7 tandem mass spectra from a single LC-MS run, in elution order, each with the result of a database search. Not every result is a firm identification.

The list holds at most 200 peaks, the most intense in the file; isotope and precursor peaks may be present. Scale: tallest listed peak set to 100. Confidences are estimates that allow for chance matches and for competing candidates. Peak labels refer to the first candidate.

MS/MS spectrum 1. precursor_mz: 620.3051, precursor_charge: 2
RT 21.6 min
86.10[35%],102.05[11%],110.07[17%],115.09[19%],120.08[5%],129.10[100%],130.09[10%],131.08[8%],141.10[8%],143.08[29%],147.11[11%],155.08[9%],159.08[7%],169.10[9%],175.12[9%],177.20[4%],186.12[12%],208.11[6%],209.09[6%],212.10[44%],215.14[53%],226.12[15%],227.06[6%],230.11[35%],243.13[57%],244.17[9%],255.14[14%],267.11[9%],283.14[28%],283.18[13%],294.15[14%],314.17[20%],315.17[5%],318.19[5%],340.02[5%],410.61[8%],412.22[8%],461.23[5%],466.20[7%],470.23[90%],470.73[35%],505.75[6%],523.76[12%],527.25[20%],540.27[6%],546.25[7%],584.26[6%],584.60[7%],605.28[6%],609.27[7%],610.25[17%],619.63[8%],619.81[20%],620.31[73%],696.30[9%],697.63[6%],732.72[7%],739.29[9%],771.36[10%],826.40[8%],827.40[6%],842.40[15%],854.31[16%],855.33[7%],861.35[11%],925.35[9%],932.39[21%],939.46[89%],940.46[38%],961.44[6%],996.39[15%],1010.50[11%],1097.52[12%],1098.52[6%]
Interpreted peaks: 102.05 -> immonium E | 129.10 -> y1-18 | 130.09 -> y1-17 | 131.08 -> a2 | 147.11 -> y1 | 159.08 -> b2 | 212.10 -> b3-18 | 230.11 -> b3 | 283.14 -> b4-18 | 412.22 -> y4-18 | 461.23 -> y8-18(2+) | 470.23 -> y8(2+) | 470.73 -> y8(2+) M+1 | 505.75 -> y9(2+) | 527.25 -> b6 | 842.40 -> y7 | 939.46 -> y8 | 940.46 -> y8 M+1 | 1010.50 -> y9
Sequences that fit:
#1 TGAAPEWPGPEK | possible, 45%
#2 TGAPAEWPGPEK | unlikely, 15%
Measured neutral mass: 1238.596 Da

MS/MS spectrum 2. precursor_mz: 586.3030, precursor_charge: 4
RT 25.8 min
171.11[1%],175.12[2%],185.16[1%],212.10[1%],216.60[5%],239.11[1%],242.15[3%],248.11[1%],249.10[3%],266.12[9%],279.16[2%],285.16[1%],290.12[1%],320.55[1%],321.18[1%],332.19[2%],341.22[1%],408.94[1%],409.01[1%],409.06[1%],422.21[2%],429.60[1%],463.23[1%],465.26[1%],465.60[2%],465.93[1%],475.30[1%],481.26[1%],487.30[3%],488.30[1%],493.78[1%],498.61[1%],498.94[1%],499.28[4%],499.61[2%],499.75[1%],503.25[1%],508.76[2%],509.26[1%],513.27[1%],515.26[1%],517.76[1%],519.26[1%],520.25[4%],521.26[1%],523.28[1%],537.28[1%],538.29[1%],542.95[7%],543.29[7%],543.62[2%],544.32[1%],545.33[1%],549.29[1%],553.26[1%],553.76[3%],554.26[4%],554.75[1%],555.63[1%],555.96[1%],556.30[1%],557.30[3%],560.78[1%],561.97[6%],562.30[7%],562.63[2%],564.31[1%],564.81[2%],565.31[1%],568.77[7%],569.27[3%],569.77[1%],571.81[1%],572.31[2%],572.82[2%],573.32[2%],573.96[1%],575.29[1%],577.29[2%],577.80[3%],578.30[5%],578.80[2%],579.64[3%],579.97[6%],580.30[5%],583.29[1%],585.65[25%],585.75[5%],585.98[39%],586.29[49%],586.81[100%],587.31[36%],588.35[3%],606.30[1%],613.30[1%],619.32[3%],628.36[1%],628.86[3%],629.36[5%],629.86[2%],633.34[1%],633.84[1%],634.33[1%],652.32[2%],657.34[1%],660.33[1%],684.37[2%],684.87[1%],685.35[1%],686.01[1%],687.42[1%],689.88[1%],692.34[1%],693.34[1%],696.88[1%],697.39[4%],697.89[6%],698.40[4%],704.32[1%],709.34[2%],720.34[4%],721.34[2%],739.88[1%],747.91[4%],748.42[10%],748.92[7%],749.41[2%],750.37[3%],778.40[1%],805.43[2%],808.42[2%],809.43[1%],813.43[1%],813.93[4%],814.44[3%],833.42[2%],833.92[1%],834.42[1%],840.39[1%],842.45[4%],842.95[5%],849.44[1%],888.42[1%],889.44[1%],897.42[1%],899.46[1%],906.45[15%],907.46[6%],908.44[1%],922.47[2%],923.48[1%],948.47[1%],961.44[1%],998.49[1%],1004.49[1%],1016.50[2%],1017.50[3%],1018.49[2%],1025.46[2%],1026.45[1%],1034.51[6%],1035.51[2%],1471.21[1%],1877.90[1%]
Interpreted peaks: no ion series assigned
Sequences that fit: no confident match
Measured neutral mass: 2341.183 Da
Part of the spectrum fits: RQTNGYLNGYTPSRK, 3+, precursor 585.64. Ions: 487.30 -> y4 | 588.35 -> y5 | 720.34 -> b6 | 922.47 -> y8 | 1004.49 -> b9

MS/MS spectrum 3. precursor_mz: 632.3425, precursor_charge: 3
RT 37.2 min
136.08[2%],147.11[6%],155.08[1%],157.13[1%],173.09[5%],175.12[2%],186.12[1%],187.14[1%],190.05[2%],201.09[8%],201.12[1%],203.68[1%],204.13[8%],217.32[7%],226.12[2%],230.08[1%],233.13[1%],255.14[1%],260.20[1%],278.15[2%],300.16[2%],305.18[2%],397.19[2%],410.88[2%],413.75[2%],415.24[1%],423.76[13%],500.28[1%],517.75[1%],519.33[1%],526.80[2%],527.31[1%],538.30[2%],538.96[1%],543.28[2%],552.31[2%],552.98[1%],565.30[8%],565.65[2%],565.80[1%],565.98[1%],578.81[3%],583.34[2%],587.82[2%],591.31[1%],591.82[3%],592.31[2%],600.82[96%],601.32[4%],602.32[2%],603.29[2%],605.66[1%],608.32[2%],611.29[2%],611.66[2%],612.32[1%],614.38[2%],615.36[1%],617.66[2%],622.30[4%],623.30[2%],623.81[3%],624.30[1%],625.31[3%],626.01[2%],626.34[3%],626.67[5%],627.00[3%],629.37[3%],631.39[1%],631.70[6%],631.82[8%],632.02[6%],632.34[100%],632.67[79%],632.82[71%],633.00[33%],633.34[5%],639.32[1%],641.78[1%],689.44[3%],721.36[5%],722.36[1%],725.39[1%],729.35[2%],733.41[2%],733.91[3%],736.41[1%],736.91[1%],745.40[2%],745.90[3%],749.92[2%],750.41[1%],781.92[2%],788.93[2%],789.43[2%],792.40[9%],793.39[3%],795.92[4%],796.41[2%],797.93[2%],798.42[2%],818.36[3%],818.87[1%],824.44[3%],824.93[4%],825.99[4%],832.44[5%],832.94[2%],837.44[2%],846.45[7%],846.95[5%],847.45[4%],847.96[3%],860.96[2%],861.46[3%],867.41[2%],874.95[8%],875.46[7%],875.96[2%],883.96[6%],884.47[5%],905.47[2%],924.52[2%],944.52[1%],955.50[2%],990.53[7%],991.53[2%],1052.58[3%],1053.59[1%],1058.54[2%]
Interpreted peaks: 147.11 -> y1 | 173.09 -> a2 | 201.09 -> b2 | 278.15 -> y2 | 300.16 -> b3 | 413.75 -> y7(2+) | 519.33 -> y4 | 526.80 -> y9(2+) | 583.34 -> y10(2+) | 603.29 -> b11(2+) | 626.01 -> p-18(3+) | 626.34 -> p-17(3+) | 626.67 -> p-17(3+) M+1 | 627.00 -> p-17(3+) M+2 | 689.44 -> y6 | 729.35 -> b7 | 733.41 -> y13(2+) | 733.91 -> y13(2+) M+1 | 788.93 -> y14-18(2+) | 789.43 -> y14-17(2+) | 797.93 -> y14(2+) | 1052.58 -> y9
Sequences that fit:
#1 AEVEGKDLPEHAVLKMK with an M+1 precursor | probable, 85%
Measured neutral mass: 1894.006 Da (M+1 peak); Residues the ladder does not order: A1-E2, G5-D7, P9-E10, A12-V13, L14-K15

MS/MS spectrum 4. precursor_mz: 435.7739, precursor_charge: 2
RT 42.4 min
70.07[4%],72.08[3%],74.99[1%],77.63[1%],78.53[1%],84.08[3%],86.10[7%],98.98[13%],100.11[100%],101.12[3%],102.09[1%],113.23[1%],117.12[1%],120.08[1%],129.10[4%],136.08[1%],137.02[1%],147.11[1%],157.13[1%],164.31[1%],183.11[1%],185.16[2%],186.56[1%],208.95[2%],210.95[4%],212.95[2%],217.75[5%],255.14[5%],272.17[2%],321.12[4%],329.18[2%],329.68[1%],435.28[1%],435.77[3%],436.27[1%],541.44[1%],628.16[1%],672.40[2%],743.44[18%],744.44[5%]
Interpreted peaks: no ion series assigned
Sequences that fit: no confident match
Measured neutral mass: 869.533 Da

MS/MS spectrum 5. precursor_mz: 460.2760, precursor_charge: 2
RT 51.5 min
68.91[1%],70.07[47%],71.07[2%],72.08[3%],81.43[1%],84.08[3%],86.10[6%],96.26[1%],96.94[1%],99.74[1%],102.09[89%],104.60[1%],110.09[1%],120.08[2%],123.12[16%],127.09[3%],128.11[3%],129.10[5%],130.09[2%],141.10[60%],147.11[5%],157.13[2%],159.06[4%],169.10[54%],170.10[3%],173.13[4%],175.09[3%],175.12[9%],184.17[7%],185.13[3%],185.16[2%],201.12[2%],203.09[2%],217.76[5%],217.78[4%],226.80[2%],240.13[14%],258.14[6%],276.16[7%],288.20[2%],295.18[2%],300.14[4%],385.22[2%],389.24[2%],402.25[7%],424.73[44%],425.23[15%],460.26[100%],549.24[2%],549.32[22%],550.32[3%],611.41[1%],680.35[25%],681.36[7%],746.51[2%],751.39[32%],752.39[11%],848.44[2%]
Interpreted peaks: no ion series assigned
Sequences that fit: none found
Measured neutral mass: 918.537 Da
Part of the spectrum fits: APAMFNIR, 2+, precursor 460.24. Ions: 169.10 -> b2 | 175.12 -> y1 | 240.13 -> b3 | 288.20 -> y2 | 402.25 -> y3 | 549.32 -> y4 | 680.35 -> y5 | 751.39 -> y6 | 848.44 -> y7

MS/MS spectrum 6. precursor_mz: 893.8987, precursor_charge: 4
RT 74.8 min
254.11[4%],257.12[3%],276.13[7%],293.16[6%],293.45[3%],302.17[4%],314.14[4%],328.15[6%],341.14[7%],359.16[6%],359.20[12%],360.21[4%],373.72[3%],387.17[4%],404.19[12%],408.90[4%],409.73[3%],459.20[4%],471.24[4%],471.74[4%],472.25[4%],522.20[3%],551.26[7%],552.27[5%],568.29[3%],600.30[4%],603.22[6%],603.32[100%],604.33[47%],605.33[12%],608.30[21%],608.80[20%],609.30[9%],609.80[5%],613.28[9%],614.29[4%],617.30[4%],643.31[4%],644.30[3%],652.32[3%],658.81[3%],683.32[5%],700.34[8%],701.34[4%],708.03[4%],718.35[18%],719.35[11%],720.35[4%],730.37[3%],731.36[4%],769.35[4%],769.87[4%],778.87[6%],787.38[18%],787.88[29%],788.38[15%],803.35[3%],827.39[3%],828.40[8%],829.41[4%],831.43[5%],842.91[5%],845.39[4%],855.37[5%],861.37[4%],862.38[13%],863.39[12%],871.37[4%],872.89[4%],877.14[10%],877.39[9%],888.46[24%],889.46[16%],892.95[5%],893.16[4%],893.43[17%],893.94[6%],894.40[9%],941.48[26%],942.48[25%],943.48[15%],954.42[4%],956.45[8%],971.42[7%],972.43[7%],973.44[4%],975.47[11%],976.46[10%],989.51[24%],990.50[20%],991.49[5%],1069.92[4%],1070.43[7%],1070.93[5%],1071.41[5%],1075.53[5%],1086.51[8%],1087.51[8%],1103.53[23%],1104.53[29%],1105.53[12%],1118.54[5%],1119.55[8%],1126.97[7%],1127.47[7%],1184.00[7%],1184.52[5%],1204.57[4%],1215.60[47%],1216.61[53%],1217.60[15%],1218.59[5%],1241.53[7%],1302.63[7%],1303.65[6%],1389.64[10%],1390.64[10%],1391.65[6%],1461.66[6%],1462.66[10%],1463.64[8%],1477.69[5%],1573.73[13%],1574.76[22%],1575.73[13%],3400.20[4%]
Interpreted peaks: no ion series assigned
Sequences that fit: no reliable match
Measured neutral mass: 3571.566 Da

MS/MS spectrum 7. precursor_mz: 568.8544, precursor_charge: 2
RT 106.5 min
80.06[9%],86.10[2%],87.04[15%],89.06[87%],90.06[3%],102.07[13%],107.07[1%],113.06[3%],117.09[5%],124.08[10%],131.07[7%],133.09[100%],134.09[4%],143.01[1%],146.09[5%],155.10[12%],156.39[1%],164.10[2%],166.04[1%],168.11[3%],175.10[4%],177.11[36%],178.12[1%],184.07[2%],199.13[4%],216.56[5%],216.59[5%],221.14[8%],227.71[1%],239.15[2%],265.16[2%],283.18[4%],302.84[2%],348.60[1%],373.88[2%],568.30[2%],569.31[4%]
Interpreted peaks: no ion series assigned
Sequences that fit: none found
Measured neutral mass: 1135.694 Da

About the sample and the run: Organism of origin: Mus musculus. The study asks which proteins bind ARAF in NRAS-mutated mouse melanoma cells. Endogenous ARAF was immunoprecipitated from ARAF-only cells (BRAF and CRAF double knockout, 5 replicates) and from control cells with shRNA knockdown of ARAF (4 replicates). The immune complexes were compared by label-free quantitative LC-MS/MS. Sample details: strain: NRAS-mutated mouse melanoma cells; material: cultured melanoma cells; medium: HAM F-12 with 10% fetal bovine serum; extract: anti-ARAF immunoprecipitation, on-bead tryptic digest. Protease: trypsin. Fragment spectra were generated by HCD and measured on Q Exactive HF-X.